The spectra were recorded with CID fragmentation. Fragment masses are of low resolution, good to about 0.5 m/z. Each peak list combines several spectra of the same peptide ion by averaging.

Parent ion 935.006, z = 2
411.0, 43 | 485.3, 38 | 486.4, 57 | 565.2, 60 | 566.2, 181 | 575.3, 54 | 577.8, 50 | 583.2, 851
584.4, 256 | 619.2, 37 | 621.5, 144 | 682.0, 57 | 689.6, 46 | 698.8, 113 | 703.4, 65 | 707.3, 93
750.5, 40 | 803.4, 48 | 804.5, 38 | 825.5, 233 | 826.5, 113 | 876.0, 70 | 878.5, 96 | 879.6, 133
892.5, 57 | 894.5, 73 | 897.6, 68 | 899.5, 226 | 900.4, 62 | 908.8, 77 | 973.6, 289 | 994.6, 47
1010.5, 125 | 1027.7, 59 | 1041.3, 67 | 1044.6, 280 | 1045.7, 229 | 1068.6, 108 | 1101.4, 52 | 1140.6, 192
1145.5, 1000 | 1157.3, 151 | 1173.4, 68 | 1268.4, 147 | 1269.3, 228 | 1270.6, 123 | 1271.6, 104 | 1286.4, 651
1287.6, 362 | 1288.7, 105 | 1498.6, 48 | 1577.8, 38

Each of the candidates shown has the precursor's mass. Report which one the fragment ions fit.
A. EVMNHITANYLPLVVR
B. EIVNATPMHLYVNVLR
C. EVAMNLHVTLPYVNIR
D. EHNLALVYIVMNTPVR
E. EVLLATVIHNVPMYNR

A - EVMNHITANYLPLVVR. The b and y ion matches total 10 for A, 3 for B, 1 for C, 2 for D and 3 for E.

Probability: 99%
What each peak is:
y4: 486.4
y5-17: 566.2
y5: 583.2
y12^2: 698.8
b6-17: 707.3
b7: 825.5
b7 M+1: 826.5
b8-18: 878.5
y8: 973.6
b9: 1010.5
y9-17: 1027.7
y9: 1044.6
y9 M+1: 1045.7
y10: 1145.5
b10: 1173.4
b11-18: 1268.4
b11: 1286.4
b11 M+1: 1287.6
b14-18: 1577.8